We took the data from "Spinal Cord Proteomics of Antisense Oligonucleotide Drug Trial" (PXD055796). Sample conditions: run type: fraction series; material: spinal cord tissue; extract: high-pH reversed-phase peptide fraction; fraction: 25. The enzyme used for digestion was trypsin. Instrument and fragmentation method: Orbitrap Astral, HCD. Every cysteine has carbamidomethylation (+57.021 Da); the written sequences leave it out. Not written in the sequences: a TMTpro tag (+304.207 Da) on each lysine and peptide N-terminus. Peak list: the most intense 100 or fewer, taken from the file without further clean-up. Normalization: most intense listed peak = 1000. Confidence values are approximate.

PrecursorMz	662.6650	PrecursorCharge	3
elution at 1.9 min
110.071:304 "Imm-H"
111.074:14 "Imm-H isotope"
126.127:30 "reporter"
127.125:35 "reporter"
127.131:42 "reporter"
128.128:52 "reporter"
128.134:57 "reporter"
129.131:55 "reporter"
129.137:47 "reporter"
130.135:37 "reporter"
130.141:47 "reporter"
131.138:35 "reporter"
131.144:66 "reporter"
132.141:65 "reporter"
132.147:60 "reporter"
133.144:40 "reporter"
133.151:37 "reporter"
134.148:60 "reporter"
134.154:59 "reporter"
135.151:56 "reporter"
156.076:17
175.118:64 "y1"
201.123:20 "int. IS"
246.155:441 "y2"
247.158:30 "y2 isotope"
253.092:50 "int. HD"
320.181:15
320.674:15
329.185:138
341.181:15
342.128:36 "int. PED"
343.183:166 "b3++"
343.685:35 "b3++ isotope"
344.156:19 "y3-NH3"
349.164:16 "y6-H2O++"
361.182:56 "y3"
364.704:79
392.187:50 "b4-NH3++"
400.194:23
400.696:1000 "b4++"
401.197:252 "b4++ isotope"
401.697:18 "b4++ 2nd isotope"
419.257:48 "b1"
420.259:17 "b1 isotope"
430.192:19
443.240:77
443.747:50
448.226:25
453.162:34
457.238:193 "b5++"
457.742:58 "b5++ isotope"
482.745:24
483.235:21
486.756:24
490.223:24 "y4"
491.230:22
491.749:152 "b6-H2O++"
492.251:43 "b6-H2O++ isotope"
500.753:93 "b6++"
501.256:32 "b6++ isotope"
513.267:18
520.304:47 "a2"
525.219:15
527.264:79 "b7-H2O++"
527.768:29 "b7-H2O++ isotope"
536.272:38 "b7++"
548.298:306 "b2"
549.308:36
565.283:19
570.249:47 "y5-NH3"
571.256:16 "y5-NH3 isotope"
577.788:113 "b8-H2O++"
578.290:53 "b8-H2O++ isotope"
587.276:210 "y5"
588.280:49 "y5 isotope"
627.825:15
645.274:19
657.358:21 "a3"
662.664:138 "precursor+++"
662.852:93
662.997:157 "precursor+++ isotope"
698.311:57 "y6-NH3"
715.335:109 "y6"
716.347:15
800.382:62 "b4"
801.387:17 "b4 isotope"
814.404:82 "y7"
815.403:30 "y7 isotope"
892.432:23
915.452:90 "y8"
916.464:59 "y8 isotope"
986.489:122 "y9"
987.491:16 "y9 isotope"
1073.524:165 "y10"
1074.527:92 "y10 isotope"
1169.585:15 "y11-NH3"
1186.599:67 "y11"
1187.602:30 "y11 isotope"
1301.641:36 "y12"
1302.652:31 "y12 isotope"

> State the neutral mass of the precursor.
1984.973 Da, where the mass equals 3 times (m/z − 1.00728).

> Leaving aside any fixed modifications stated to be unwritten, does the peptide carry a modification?
No.

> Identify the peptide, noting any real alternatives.
NEHDISATVQPEDAR
Reliability: 99%